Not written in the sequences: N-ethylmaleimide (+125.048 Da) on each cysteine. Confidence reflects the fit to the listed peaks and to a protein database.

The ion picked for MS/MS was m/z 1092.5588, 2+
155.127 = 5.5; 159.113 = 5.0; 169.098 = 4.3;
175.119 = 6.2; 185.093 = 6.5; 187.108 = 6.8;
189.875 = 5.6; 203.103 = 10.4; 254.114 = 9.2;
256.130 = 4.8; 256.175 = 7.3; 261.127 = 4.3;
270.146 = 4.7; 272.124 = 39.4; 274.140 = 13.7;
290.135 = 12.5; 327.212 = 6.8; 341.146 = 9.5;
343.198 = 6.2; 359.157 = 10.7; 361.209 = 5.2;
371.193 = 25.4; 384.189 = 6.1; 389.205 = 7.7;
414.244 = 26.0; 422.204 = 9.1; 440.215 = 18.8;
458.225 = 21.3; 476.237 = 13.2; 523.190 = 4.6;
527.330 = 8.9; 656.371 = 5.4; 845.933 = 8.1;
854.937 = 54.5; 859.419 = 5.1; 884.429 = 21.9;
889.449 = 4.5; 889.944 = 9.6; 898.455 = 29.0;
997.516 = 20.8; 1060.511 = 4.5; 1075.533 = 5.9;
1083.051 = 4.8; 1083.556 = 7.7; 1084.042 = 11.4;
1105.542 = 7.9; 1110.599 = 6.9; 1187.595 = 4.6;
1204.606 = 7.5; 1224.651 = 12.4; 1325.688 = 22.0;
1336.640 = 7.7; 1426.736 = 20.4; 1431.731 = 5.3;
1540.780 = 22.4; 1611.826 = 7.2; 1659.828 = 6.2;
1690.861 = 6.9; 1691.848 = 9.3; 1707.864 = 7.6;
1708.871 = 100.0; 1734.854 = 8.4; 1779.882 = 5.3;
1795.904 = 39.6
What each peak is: 155.127 (y1+ +K[Label:13C(6)15N(2)]); 256.175 (y2+ +T); 327.212 (y3+ +A); 414.244 (y4+ +S); 527.330 (y5+ +I); 656.371 (y6+ +E); 884.429 (y7+ +C); 997.516 (y8+ +L); 1110.599 (y9+ +L); 1224.651 (y10+ +N); 1325.688 (y11+ +T); 1426.736 (y12+ +T); 1540.780 (y13+ +N); 1611.826 (y14+ +A); 1708.871 (y15+ +P); 854.937 (y15++); 1795.904 (y16+ +S); 898.455 (y16++); 203.103 (b2+ +TT); 290.135 (b3+ +S); 389.205 (b4+ +V); 476.237 (b5+ +S); 859.419 (b9+); 1187.595 (b12+ +TNL); 1690.861 (y15-H2O+); 1691.848 (y15-NH3+); 845.933 (y15-H2O++); 889.449 (y16-H2O++); 889.944 (y16-NH3++); 185.093 (b2-H2O+); 272.124 (b3-H2O+); 371.193 (b4-H2O+); 458.225 (b5-H2O+); 361.209 (a4+); 1083.556 (precursor-H2O++); 1084.042 (precursor-NH3++); 159.113 (int. SV-CO); 169.098 (int. PA); 187.108 (int. SV); 256.130 (int. SPA); 274.140 (int. SVS); 384.189 (int. PANT)
Proposed peptide: TTSVSPANTTNLLCEISATK[Label:13C(6)15N(2)] 0.99
PTMs: a heavy SILAC label on K20 | Bond coverage: 18 of 19 | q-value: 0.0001 | Organism: Drosophila melanogaster | Precursor neutral mass: 2183.103 Da | Order not fixed by the main ion series: none

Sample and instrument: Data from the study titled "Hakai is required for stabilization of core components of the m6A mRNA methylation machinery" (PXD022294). Sample source (organism): Drosophila melanogaster. The study asks how the E3 ubiquitin ligase Hakai contributes to the m6A mRNA methyltransferase complex in Drosophila S2R+ cells. Proteome analyses compared Hakai-depleted cells with lacZ dsRNA control cells using SILAC forward and reverse label swaps, and label-free proteomes were acquired for control knockdowns. Conditions of this sample: strain: S2R+; material: cells; silac mix: Hakai knockdown (heavy) vs lacZ control knockdown (light), forward. The proteins had been digested by trypsin. Acquisition details: instrument Q Exactive Plus, fragmentation HCD.